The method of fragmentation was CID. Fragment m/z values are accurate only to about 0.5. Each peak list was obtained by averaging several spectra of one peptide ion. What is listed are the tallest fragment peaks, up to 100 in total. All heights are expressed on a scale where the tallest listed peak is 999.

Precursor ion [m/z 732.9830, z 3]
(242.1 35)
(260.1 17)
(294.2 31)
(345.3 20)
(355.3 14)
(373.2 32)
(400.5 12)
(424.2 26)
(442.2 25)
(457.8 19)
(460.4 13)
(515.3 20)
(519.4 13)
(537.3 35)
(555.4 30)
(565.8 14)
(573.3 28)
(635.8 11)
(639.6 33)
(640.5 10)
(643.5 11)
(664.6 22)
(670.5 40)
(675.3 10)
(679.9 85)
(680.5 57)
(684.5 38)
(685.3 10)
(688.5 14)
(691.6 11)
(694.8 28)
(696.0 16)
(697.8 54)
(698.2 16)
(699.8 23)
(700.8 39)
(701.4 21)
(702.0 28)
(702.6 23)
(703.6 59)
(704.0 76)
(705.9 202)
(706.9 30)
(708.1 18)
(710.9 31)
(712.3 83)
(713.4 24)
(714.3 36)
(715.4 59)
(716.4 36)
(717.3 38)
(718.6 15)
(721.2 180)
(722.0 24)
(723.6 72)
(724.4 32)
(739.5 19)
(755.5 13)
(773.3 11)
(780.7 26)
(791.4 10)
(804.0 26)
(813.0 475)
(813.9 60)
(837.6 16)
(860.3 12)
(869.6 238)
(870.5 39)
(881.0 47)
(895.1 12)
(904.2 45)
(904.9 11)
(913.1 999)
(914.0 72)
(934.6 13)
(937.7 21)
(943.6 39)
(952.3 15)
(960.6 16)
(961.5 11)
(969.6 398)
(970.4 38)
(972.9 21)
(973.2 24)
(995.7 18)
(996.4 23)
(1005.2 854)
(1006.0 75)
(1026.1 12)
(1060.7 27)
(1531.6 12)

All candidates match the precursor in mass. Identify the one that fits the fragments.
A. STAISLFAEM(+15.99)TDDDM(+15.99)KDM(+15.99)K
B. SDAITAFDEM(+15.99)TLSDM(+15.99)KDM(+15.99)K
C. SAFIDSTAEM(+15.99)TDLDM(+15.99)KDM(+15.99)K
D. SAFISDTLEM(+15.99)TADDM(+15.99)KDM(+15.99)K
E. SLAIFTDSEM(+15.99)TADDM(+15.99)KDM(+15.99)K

A, peptide STAISLFAEM(+15.99)TDDDM(+15.99)KDM(+15.99)K. Matched b and y ions stand at 24 for A, 9 for B, 9 for C, 10 for D and 9 for E.

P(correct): 99%
Labelled peaks: 242.1 is b_3-H2O, 294.2 is y_2, 373.2 is b_4, 442.2 is b_5-H2O, 515.3 is y_8++, 537.3 is y_4, 555.4 is b_6-H2O, 573.3 is b_6, 684.5 is y_5, 699.8 is b_13++, 813.0 is y_13++, 869.6 is y_14++, 913.1 is y_15++, 969.6 is y_16++, 1005.2 is y_17++